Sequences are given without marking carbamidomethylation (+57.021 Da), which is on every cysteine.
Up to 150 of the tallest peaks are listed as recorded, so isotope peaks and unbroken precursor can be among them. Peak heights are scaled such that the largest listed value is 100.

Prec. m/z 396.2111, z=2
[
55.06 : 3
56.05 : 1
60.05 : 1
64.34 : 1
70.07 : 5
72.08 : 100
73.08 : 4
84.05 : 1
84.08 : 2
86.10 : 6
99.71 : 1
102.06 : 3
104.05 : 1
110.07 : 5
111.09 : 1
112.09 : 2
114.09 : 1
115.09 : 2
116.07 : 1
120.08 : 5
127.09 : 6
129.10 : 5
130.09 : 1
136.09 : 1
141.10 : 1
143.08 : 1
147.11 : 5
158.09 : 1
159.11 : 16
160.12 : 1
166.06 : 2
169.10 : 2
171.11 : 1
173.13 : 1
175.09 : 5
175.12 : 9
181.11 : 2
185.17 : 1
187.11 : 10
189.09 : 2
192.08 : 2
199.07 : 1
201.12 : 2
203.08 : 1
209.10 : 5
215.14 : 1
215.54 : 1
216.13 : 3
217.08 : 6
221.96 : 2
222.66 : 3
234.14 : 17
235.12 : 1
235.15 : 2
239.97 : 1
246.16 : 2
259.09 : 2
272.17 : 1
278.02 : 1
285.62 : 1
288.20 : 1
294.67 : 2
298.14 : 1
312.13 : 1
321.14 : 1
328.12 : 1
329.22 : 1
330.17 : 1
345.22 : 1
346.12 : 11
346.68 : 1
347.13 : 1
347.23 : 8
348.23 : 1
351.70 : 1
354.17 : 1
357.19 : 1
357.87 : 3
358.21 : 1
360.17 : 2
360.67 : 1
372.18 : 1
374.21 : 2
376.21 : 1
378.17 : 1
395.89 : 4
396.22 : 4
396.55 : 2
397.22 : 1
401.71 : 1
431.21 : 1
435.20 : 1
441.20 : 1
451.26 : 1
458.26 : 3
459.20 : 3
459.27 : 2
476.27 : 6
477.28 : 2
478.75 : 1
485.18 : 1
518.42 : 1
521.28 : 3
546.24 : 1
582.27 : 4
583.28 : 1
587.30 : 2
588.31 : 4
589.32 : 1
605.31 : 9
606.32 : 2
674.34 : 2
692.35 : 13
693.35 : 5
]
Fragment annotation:
147.11 → y1 +K
234.14 → y2 +S
347.23 → y3 +L
476.27 → y4 +E
605.31 → y5 +E
692.35 → y6 +S
346.68 → y6(2+)
187.11 → b2 +VS
129.10 → y1-H2O
130.09 → y1-NH3
216.13 → y2-H2O
329.22 → y3-H2O
458.26 → y4-H2O
587.30 → y5-H2O
674.34 → y6-H2O
169.10 → b2-H2O
298.14 → b3-H2O
159.11 → a2
173.13 → internal-LS-CO
189.09 → internal-SE-CO
199.07 → internal-SE-H2O
201.12 → internal-LS
217.08 → internal-SE
259.09 → internal-EE
328.12 → internal-SEE-H2O
330.17 → internal-ELS
346.12 → internal-SEE
354.17 → internal-EEL-H2O
372.18 → internal-EEL
60.05 → Imm-S
72.08 → Imm-V
84.05 → Imm-E-H2O
84.08 → Imm-K-NH3
86.10 → Imm-L/I
102.06 → Imm-E
73.08 → Imm-V isotope
160.12 → a2 isotope
235.15 → y2 isotope
347.13 → internal-SEE isotope
348.23 → y3 isotope
477.28 → y4 isotope
606.32 → y5 isotope
693.35 → y6 isotope
Assignment: VSEELSK
Certainty: 0.99
Close rivals: none
Modified residues: none
Elemental formula: C33H58N8O14
Theoretical neutral mass: 790.4072 Da
Share of listed intensity explained: 68%
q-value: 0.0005
Precursor neutral mass: 790.408 Da
Order not shown by the fragments: none

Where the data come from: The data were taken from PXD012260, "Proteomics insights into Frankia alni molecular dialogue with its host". The sample was sourced from Frankia alni ACN14a. Sample conditions: strain: ACN14a. Protease used: trypsin. Instrument | Q Exactive.